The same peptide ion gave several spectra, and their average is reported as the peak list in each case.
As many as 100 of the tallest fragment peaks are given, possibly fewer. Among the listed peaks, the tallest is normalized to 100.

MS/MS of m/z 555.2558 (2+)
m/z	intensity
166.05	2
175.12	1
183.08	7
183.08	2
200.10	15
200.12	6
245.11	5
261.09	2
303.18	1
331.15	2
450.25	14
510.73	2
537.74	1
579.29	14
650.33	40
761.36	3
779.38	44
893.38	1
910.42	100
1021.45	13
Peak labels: y1 = 175.12 | b2-NH3 = 183.08 | b2 = 200.10 | int(ME) = 261.09 | y2 = 303.18 | b3 = 331.15 | y3 = 450.25 | y8-H2O 2+ = 510.73 | y4 = 579.29 | y5 = 650.33 | y6-H2O = 761.36 | y6 = 779.38 | y7-NH3 = 893.38 | y7 = 910.42 | y8-NH3 = 1021.45
Best hit: AQMEAEFQR
How sure: 0.99
Modified residues: none
Monoisotopic mass: 1108.4971 Da
Matched intensity: 94%
Bond coverage: 7 of 8

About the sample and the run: The origin of the sample is Zea mays. Fragmentation method: CID.